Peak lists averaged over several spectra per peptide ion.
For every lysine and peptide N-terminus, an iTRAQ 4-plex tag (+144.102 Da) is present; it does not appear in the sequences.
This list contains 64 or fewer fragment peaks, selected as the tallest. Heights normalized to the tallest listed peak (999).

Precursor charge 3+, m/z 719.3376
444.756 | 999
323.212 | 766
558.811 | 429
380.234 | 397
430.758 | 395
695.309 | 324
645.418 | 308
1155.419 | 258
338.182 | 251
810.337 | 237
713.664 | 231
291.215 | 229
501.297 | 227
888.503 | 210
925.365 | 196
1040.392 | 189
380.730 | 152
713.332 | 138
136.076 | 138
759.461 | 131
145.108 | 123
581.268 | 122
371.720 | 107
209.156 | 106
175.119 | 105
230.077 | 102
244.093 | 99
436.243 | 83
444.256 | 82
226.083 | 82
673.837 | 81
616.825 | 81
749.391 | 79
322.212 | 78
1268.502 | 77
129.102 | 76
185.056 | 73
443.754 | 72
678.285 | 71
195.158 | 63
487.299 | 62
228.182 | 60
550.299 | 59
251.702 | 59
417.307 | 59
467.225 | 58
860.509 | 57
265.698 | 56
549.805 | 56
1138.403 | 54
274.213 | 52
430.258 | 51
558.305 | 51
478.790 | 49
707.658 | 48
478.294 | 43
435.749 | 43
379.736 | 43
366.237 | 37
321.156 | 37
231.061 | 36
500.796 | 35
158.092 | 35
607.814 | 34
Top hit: KIDNELDDDDNNEYR 99%
PTMs: only the fixed ones | Calculated mass: 2154.9909 Da | Matched intensity: 80% | Order not fixed by the main ion series: none
Labelled peaks:
ion	m/z
imm. Y	136.076
intact tag	145.108
y1-NH3+	158.092
y1+	175.119
b1++	209.156
int(NE-H2O)	226.083
int(DN)	230.077
int(DD)	231.061
int(NE)	244.093
b2++	265.698
y2-NH3+	321.156
b3++	323.212
y2+	338.182
b4-NH3++	371.720
b4++	380.234
b4++ 13C	380.730
b1+	417.307
b5-H2O++	435.749
b5-NH3++	436.243
b5++	444.756
y3+	467.225
b6++	501.297
b7-H2O++	549.805
b7-NH3++	550.299
b7++	558.811
y4+	581.268
b8-NH3++	607.814
b3+	645.418
b9++	673.837
y5-NH3+	678.285
y5+	695.309
parent-H2O+++	713.332
parent-NH3+++	713.664
b4+	759.461
y6+	810.337
a5+	860.509
b5+	888.503
y7+	925.365
y8+	1040.392
y9+	1155.419
y10+	1268.502

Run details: Material from Plasmodium falciparum was analysed. Fragmentation | HCD.